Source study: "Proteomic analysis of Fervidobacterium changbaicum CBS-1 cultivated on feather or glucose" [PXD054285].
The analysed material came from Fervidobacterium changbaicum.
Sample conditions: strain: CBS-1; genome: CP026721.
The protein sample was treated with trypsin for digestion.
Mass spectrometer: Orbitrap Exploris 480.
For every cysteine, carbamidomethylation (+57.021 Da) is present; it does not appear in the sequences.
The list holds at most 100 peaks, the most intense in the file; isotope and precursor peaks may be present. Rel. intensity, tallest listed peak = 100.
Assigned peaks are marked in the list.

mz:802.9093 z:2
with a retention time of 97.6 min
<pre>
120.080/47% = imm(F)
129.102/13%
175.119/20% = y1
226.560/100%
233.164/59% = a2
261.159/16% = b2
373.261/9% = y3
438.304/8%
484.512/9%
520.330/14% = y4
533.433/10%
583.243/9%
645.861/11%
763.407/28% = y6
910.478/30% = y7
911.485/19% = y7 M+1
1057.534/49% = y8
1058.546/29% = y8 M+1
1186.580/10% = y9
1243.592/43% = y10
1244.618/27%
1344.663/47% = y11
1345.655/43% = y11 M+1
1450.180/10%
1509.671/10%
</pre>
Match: IFTGEFFNEFVVR
How sure: very strong, 99%
Modifications: none
Molecular formula: C78H109N17O20
Monoisotopic mass: 1603.8035 Da
Intensity explained: 69%
Backbone bonds with an ion: 9 of 12
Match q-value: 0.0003
Stretches of unproven order: I1-F2, N8-E9